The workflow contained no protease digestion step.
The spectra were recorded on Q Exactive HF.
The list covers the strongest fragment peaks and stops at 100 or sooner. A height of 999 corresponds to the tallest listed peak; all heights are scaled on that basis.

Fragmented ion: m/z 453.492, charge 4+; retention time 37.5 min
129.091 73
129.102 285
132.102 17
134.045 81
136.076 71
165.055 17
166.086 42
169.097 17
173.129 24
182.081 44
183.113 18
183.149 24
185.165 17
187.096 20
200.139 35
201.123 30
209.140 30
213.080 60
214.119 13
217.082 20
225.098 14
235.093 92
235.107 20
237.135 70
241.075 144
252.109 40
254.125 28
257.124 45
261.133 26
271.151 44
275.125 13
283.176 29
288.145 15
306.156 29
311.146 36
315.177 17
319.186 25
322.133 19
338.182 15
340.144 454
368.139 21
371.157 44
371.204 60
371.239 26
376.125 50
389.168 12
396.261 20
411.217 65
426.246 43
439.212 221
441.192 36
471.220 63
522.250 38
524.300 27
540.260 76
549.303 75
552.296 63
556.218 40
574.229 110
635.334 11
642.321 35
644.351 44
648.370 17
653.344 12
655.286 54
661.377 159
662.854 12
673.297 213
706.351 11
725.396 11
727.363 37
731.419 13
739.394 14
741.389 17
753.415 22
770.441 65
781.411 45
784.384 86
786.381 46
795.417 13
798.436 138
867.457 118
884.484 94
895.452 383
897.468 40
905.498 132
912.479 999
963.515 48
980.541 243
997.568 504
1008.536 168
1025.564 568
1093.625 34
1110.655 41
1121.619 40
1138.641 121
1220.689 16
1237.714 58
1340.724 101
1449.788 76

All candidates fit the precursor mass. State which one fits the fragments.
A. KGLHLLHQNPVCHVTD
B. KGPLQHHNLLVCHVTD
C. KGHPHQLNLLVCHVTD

Candidate B: KGPLQHHNLLVCHVTD. Matched b and y ions by option: 9 for A, 16 for B and 13 for C.

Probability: 99%
Peaks accounted for:
134.045,y1
169.097,b2-NH3
173.129,VT-CO internal
183.113,VT-H2O internal
201.123,VT internal
209.140,HV-CO internal
213.080,CH-CO internal
217.082,y2-H2O
235.093,y2
237.135,HV internal
241.075,CH internal
252.109,HN internal
275.125,HH internal
283.176,b3
338.182,HVT internal
340.144,VCH internal
389.168,HHN internal
396.261,b4
439.212,VCHV internal
441.192,CHVT internal
471.220,y4
556.218,y5-H2O
574.229,y5
644.351,b6-NH3
655.286,y6-H2O
661.377,b6
673.297,y6
727.363,PLQHHN internal
739.394,b13(2+)
770.441,a7
781.411,b7-NH3
786.381,y7
798.436,b7
884.484,a8
895.452,b8-NH3
912.479,b8
997.568,a9
1008.536,b9-NH3
1025.564,b9
1110.655,a10
1121.619,b10-NH3
1138.641,b10
1220.689,b11-NH3
1237.714,b11
1340.724,b12